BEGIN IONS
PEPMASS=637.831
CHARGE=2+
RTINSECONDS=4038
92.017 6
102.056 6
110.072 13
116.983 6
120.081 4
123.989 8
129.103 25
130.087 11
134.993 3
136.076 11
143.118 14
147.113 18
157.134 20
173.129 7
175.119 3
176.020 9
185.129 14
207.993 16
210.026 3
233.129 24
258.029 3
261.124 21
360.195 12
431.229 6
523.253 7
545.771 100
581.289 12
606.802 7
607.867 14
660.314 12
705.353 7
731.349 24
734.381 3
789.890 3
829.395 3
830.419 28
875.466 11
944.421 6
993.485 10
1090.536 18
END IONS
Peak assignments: immonium H 110.072, immonium F 120.081, y1-H2O 129.103, y1-NH3 130.087, immonium Y 136.076, y1 147.113, a2 157.134, b2 185.129, int(PY-CO) 233.129, int(PY) 261.124, int(PYV) 360.195, int(APYV) 431.229, y4 523.253, y9(2+) 545.771, y10(2+) 581.289, y5 660.314, y6 731.349, y7 830.419, y8 993.485, y9 1090.536
Assignment: IAPYVAHNFN(deam)K (confidence 75%) or IAPYVAHN(deam)FNK (confidence 25%)
Neutral mass: 1273.647 Da

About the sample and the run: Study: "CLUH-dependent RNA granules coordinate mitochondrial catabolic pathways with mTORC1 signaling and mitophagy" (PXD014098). Derived from Mus musculus. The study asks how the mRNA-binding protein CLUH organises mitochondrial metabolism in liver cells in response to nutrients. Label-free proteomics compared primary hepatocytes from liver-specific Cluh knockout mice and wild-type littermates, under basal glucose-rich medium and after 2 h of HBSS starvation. Sample details: material: primary hepatocytes; genotype: liver-specific Cluh knockout. Proteolysis was carried out with trypsin. The fragmentation method was HCD, and the measurements were made on Q Exactive.